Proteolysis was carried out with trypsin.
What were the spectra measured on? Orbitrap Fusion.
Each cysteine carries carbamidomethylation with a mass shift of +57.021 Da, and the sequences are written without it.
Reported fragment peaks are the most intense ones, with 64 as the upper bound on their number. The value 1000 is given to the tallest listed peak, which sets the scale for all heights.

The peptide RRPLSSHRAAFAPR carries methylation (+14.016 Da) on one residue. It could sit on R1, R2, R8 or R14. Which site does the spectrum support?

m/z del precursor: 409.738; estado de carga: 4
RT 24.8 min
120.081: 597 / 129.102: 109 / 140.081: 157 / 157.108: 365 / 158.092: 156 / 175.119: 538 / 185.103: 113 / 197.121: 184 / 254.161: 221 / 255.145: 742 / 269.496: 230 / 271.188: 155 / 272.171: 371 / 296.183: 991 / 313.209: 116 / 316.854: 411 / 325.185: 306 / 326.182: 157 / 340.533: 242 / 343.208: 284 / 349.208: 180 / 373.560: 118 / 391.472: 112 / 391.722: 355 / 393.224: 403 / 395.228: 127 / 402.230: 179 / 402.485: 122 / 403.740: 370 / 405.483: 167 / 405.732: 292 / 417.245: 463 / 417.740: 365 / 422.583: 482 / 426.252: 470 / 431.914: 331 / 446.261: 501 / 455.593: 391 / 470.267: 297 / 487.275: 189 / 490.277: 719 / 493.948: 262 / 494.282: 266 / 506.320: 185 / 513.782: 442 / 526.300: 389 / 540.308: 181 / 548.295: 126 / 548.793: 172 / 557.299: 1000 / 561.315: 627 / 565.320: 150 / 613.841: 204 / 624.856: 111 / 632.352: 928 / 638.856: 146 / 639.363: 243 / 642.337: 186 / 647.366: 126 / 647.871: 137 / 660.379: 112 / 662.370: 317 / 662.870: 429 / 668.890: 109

It is R8, and not R2, that fits b(2)^2 at 157.108, y(9)^2 at 513.782 and y(10)^2 at 557.299. Supporting ion data: y(4) at 490.277, y(5) at 561.315 and y(6) at 632.352. Fit: R8, not R14. Modification at R8 explains b(2)^2 at 157.108, y(9)^2 at 513.782 and y(10)^2 at 557.299; modification at R1 does not. The site of modification is R8; the peptide is RRPLSSHR[Methyl]AAFAPR.

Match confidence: 90%
Fragment matches:
- imm F, 120.081
- b(2)^2, 157.108
- y(1)-17, 158.092
- y(1), 175.119
- b(3)-17^2, 197.121
- y(2)-18, 254.161
- y(2)-17, 255.145
- y(2), 272.171
- b(2)-17, 296.183
- b(2), 313.209
- y(3)-17, 326.182
- y(3), 343.208
- b(6)^2, 349.208
- y(7)-17^2, 393.224
- precursor-17^4, 405.483
- precursor-17^4 isotope, 405.732
- b(7)^2, 417.740
- b(11)^3, 431.914
- b(12)^3, 455.593
- y(8)^2, 470.267
- y(4), 490.277
- y(13)^3, 493.948
- b(8)-17^2, 494.282
- b(4)-17, 506.320
- y(9)^2, 513.782
- y(10)-18^2, 548.295
- y(10)-18^2 isotope, 548.793
- y(10)^2, 557.299
- y(5), 561.315
- b(10)-17^2, 565.320
- y(11)^2, 613.841
- y(6), 632.352
- b(11)-17^2, 638.856
- b(11)^2, 647.366
- b(11)^2 isotope, 647.871
- y(12)^2, 662.370
- y(12)^2 isotope, 662.870